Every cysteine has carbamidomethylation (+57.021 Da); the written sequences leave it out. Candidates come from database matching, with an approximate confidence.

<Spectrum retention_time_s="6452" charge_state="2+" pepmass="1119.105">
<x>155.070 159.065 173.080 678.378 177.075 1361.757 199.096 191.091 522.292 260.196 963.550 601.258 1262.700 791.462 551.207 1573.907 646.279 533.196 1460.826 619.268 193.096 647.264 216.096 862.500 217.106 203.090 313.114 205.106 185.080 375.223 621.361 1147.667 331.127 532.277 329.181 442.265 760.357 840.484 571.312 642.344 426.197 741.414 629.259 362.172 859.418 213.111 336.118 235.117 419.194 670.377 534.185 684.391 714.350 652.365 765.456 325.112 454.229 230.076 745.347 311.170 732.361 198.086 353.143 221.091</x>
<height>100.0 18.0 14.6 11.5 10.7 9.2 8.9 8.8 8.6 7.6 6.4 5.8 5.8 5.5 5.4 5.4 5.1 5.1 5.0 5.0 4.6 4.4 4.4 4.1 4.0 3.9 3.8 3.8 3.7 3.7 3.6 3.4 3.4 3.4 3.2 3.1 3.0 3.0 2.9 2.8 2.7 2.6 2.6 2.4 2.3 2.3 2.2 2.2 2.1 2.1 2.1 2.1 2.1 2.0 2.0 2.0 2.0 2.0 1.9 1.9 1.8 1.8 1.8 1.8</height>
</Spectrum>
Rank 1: GYDNTILVVDAITALGVFDIK
P(correct): 0.99
Explained intensity: 33%; Bonds covered: 16 of 20; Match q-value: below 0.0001; Protein match: Serine-glyoxylate transaminase (sgaA, A0A0K2GGS4); Species: Nitrospira moscoviensis; Residues whose order the peaks leave open: G1-Y2, N4-T5, A11-I12, I20-K21
Ion assignments: a2 at 193.096; b2 at 221.091; y2 at 260.196; internal-NTI-H2O at 311.170; internal-NTI at 329.181; b3 at 336.118; internal-VFD at 362.172; y3 at 375.223; internal-GVFD at 419.194; internal-NTIL at 442.265; y4 at 522.292; b5-H2O at 533.196; b5-NH3 at 534.185; b5 at 551.207; y5 at 621.361; b6-H2O at 646.279; b6-NH3 at 647.264; y6 at 678.378; y7 at 791.462; b8-NH3 at 859.418; y8 at 862.500; y9 at 963.550; y11 at 1147.667; y12 at 1262.700; y13 at 1361.757; y14 at 1460.826; y15 at 1573.907

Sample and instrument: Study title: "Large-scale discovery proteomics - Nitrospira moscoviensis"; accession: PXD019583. The material is from Nitrospira moscoviensis. Sample details: run type: fraction series; strain: M-1; genome: NZ_CP011801.1; material: cells; medium: NOB mineral salts medium with nitrite; setting: membrane bioreactor, steady state; extract: soluble protein fraction, high pH reversed-phase fractionated; fraction: high pH fraction 8. Protease used: trypsin. Recorded on Q Exactive.